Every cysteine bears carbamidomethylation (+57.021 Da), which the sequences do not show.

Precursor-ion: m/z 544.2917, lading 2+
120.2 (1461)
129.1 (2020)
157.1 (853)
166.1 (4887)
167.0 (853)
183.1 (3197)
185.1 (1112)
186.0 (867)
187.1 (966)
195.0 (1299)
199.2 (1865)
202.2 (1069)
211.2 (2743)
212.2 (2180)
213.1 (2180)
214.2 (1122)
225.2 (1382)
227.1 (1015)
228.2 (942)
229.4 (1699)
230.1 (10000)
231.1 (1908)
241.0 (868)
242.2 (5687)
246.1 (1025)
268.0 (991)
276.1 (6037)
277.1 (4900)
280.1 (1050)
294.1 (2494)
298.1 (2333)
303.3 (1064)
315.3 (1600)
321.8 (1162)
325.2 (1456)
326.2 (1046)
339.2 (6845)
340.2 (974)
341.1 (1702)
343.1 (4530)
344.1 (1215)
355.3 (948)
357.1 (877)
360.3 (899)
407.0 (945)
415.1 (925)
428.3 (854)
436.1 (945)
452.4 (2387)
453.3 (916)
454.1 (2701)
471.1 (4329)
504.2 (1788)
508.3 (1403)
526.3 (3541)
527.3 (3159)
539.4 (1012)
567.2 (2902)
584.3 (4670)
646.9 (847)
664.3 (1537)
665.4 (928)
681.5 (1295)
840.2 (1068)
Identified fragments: 166.1 (y1 +F), 294.1 (y2 +Q), 504.2 (y4 +PL), 230.1 (b2 +DN), 343.1 (b3 +L), 471.1 (b4 +Q), 584.3 (b5 +L), 276.1 (y2-H2O), 325.2 (b3-H2O), 454.1 (b4-NH3), 567.2 (b5-NH3), 664.3 (b6-NH3)
First choice: DNLQLPLQF
Confidence in the match: very strong, 99%
PTMs: none
Calculated monoisotopic mass: 1086.5710 Da
Matched intensity: 35%
Backbone bonds with an ion: 6 of 8
Termini: one end was not made by the enzyme

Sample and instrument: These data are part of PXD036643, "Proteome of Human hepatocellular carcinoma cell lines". Sample organism: Homo sapiens. Experimental condition: run type: fraction series; strain: HCCLM3; material: cultured cells; health: hepatocellular carcinoma; medium: DMEM with 10% fetal bovine serum; extract: whole-cell lysate tryptic peptides, high-pH reversed-phase fractionated; fraction: 4. The proteins underwent trypsin digestion. The spectra come from Q Exactive HF, and fragmentation was by HCD. Fragment masses are of low resolution, good to about 0.5 m/z.